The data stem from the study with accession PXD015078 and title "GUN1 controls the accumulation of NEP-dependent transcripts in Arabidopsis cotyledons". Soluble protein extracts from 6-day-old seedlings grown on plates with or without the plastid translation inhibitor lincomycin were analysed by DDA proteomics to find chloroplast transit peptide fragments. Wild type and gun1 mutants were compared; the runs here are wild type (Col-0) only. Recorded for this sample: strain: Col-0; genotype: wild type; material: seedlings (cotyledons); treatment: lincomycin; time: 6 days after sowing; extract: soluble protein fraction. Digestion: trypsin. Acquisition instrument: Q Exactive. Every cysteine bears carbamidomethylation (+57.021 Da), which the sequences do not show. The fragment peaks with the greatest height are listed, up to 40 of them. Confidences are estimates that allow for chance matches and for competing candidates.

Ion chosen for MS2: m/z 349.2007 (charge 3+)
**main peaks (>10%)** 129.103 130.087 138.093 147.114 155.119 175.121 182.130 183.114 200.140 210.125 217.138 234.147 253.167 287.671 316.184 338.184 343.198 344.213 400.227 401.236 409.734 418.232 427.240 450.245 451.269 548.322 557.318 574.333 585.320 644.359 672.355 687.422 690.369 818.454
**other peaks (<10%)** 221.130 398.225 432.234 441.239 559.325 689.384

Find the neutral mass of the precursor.
1044.580 Da, which is the difference m/z − 1.00728 multiplied by 3.

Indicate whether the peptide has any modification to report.
No, there is none to report.

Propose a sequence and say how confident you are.
QVMIRPSSK
How sure: 99%

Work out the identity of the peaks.
m/z 409.734: y7²⁺
m/z 130.087: y1-NH3
m/z 129.103: y1-H2O
m/z 344.213: y6²⁺
m/z 147.114: y1
m/z 687.422: y6
m/z 574.333: y5
m/z 343.198: prec-H2O³⁺
m/z 401.236: internal-MIR
m/z 210.125: b2-H2O
m/z 418.232: y4
m/z 287.671: y5²⁺
m/z 450.245: b8²⁺
m/z 234.147: y2
m/z 200.140: a2
m/z 818.454: y7
m/z 441.239: b8-H2O²⁺